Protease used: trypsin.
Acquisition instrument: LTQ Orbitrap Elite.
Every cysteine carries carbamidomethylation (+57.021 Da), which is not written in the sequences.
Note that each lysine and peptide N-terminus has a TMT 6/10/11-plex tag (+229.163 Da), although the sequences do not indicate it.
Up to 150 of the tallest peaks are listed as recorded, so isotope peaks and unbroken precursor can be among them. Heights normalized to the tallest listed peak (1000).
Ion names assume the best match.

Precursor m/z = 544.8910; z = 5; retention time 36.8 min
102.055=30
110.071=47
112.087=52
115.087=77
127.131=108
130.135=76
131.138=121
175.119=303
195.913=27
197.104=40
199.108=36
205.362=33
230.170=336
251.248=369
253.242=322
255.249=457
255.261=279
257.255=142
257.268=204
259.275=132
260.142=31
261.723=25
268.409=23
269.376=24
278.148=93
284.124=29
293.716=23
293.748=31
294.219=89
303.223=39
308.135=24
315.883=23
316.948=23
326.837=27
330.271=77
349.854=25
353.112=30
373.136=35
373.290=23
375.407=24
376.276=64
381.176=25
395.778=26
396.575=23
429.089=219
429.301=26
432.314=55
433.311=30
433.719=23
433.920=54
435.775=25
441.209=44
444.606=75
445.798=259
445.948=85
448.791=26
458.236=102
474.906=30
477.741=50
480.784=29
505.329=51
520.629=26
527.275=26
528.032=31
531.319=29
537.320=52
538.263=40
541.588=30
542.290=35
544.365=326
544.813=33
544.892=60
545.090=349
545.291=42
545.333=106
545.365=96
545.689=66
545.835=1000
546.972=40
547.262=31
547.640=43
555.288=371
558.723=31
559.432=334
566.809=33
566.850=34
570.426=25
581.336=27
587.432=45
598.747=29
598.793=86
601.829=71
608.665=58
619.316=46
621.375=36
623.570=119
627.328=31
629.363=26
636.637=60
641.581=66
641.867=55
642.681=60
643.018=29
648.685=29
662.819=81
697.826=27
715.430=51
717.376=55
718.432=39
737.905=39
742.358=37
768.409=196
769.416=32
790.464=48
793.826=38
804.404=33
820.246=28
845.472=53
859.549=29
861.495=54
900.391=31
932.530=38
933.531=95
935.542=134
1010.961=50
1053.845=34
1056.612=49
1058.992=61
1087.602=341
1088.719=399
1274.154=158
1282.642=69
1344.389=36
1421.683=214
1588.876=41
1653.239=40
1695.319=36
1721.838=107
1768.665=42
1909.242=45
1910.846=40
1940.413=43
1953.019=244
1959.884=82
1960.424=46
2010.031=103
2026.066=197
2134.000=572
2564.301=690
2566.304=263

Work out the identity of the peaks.
2134.000 = y(21), 555.288 = y(5), 230.170 = intact tag, 559.432 = a(1), 175.119 = y(1), 1953.019 = b(15), 1421.683 = y(14), 768.409 = y(7), 131.138 = reporter ion, 127.131 = reporter ion, 1721.838 = y(17), 2010.031 = b(16), 458.236 = y(4), 278.148 = y(5)^2, 294.219 = b(1)^2, 598.793 = y(12)^2, 662.819 = y(13)^2, 130.135 = reporter ion, 1058.992 = y(21)-NH3^2, 544.892 = parent^5, 636.637 = y(19)^3, 608.665 = b(14)^3, 641.867 = b(8)-NH3^2, 433.920 = b(8)^3, 112.087 = immonium R-NH3, 477.741 = y(9)^2, 1056.612 = b(6), 587.432 = b(1), 441.209 = y(4)-NH3, 538.263 = y(5)-NH3, 546.972 = b(12)^3, 373.136 = EGEG internal, 769.416 = y(7) isotope, 102.055 = immonium E, 284.124 = PEG internal, 381.176 = PPAD internal, 435.775 = b(4)^2

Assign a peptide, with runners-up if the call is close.
KPEGEGSRPQGGQGEGRPPADR [0.99]

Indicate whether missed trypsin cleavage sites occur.
None.

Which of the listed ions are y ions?
y1, y4, y5, y7, y9, y12, y13, y14, y17, y19 and y21.

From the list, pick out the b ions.
b1, b4, b6, b8, b12, b14, b15 and b16.